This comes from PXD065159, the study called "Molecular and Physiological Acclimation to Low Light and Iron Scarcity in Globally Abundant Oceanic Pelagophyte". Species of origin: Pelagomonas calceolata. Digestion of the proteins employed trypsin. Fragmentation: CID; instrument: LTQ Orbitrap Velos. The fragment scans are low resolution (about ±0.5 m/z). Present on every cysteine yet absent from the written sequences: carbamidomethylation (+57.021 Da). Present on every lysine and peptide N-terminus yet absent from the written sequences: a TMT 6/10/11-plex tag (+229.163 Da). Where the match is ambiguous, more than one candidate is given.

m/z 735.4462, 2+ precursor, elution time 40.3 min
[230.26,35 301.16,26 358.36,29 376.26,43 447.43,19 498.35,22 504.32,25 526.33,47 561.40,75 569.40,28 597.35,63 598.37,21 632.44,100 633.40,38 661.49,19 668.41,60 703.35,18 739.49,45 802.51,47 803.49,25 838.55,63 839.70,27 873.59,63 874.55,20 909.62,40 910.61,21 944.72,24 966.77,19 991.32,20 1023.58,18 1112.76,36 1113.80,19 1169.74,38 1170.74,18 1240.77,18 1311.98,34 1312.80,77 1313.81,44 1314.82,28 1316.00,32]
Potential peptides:
1. AGPAAAAVAGGAK (99%)
Molecular formula: C59[13C]8H114N16[15N]2O18
Precursor mass error: +0.7 ppm
Matched intensity: 78%
Cleavages seen: 11 of 12
Protein match: Uncharacterized protein (PECAL_6P08020, A0A8J2X4N4)
Taxon: Pelagomonas calceolata
Measured neutral mass: 1468.878 Da
Order taken from the database: P3-A4
What each peak is: b1 at 301.16, b2 at 358.36, y1 at 376.26, y2 at 447.43, a4 at 498.35, y3 at 504.32, b4 at 526.33, y4 at 561.40, a5 at 569.40, b5 at 597.35, b5+i at 598.37, y5 at 632.44, y5+i at 633.40, b6 at 668.41, b7 at 739.49, y7 at 802.51, y7+i at 803.49, b8 at 838.55, b8+i at 839.70, y8 at 873.59, y8+i at 874.55, b9 at 909.62, b9+i at 910.61, y9 at 944.72, b10 at 966.77, b11 at 1023.58, y11 at 1112.76, y11+i at 1113.80, y12 at 1169.74, y12+i at 1170.74